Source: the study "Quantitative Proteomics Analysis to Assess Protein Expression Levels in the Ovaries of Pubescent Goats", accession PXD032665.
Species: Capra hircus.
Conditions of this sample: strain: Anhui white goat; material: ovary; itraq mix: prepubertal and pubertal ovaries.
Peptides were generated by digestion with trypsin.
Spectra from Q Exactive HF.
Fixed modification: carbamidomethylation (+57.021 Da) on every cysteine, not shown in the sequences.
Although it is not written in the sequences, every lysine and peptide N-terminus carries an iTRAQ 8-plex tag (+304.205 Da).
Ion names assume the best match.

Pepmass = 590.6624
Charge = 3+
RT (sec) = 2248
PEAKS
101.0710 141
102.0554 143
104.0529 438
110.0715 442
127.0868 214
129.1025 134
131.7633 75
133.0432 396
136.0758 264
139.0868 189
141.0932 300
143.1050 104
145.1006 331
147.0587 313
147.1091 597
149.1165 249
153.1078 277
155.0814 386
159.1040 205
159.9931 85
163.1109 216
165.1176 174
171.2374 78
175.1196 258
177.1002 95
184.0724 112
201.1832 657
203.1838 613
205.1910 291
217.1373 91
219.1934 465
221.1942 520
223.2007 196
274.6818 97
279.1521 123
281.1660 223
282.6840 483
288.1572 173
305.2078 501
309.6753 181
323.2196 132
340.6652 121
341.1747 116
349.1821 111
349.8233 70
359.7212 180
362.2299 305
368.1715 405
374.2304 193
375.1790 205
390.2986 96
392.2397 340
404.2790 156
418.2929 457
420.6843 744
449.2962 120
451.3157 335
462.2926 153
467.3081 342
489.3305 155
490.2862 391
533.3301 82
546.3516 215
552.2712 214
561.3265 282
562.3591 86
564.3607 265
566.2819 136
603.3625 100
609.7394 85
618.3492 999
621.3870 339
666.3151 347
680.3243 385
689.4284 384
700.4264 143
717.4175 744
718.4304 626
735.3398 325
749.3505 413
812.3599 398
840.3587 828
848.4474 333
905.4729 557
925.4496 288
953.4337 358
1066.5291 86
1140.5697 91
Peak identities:
- y1 +K, 451.3157
- y2 +P(ox), 564.3607
- y2++, 282.6840
- y3 +G, 621.3870
- y4 +P, 718.4304
- y4++, 359.7212
- b1 +G, 362.2299
- b2 +Q, 490.2862
- b3 +A, 561.3265
- b4 +G, 618.3492
- b5 +V, 717.4175
- b6 +M, 848.4474
- b7 +G, 905.4729
- y2-H2O, 546.3516
- y4-H2O, 700.4264
- a2, 462.2926
- a3, 533.3301
- imm Q, 101.0710
- imm M, 104.0529
- tag ion, 305.2078
Match: GQAGVMGFPGP(ox)K - very likely, 90%
Elemental formula: C65[13C]14H128N20[15N]2O21S; Monoisotopic mass: 1768.9755 Da; Share of listed intensity explained: 30%